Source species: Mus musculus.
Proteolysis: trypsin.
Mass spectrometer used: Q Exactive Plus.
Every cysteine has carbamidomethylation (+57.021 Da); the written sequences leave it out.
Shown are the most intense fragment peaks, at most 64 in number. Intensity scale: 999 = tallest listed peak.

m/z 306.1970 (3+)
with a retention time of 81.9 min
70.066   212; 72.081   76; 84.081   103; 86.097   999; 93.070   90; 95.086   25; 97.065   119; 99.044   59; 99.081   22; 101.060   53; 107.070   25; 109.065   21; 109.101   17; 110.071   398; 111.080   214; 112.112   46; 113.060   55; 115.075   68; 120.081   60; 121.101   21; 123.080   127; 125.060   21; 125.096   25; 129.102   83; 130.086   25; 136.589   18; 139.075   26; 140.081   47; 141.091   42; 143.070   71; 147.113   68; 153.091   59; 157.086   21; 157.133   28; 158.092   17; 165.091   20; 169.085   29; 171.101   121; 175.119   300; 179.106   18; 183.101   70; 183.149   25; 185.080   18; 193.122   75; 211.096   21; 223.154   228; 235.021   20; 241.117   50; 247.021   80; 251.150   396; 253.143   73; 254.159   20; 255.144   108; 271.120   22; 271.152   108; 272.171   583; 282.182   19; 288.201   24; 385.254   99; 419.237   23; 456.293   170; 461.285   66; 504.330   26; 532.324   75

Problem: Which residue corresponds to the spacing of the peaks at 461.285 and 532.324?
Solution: Spacing 71.039 -> alanine (A), residue mass 71.037.

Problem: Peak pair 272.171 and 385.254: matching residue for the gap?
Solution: A residue mass of 113.084, that of leucine or isoleucine (L/I), matches the observed gap of 113.083.

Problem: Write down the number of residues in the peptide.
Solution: 8 residues in total.

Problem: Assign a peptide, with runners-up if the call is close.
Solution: {"HIPLALPR": "98%"}

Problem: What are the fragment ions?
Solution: y1 175.119; y2 272.171; y2(2+) 136.589; y3 385.254; y4 456.293; b2 251.150; b4 461.285; b5 532.324; y1-NH3 158.092; y2-H2O 254.159; y2-NH3 255.144; a2 223.154; a5 504.330; int PLA 282.182; Imm-P 70.066; Imm-L/I 86.097; Imm-H 110.071

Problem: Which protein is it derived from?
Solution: RAS protein activator like 2 (Rasal2, E9PW37), residues 1001 to 1008.

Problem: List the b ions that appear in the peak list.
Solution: b2, b4 and b5.

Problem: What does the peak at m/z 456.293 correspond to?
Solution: The peak at m/z 456.293 belongs to y4, i.e. the last 4 residues (ALPR), charge 1+.

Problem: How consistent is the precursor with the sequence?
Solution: Theory gives m/z 306.1958; the error is then +4.1 ppm.